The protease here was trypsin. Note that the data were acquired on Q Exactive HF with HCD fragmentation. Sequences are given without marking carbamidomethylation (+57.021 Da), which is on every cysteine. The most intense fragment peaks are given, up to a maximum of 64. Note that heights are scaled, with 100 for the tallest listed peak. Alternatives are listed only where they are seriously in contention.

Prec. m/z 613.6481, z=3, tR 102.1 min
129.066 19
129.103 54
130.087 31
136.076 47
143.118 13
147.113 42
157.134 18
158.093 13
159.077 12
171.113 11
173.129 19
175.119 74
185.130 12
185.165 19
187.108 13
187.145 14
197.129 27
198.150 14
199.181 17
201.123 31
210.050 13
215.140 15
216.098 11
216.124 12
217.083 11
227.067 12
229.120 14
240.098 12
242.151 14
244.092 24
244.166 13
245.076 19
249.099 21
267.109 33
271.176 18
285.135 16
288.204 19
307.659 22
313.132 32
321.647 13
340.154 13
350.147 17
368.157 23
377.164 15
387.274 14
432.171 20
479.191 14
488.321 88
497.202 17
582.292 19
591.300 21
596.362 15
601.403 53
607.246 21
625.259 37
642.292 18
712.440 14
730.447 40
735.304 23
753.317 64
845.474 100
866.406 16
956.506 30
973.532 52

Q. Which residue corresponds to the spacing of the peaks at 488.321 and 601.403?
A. It works out to 113.082, which fits leucine or isoleucine (L/I) (residue mass 113.084).

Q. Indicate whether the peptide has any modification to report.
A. Modifications to report: none.

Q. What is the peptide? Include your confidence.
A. {"EHTEQQLQDEITVLR": "confident"}

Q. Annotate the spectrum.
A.
m/z 158.093: y1-NH3
m/z 173.129: internal TV-CO
m/z 175.119: y1
m/z 187.145: internal IT-CO
m/z 197.129: internal IT-H2O
m/z 201.123: internal TV
m/z 215.140: internal IT
m/z 216.098: internal QD-CO
m/z 217.083: internal DE-CO
m/z 227.067: internal DE-H2O
m/z 240.098: b4-H2O++
m/z 242.151: internal QL
m/z 244.092: internal QD
m/z 245.076: internal DE
m/z 267.109: b2
m/z 271.176: y2-NH3
m/z 288.204: y2
m/z 313.132: b5++
m/z 350.147: b3-H2O
m/z 368.157: b3
m/z 377.164: b6++
m/z 387.274: y3
m/z 479.191: b4-H2O
m/z 488.321: y4
m/z 497.202: b4
m/z 601.403: y5
m/z 607.246: b5-H2O
m/z 625.259: b5
m/z 712.440: y6-H2O
m/z 730.447: y6
m/z 735.304: b6-H2O
m/z 753.317: b6
m/z 845.474: y7
m/z 866.406: b7
m/z 956.506: y8-NH3
m/z 973.532: y8

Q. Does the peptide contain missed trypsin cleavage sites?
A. Zero.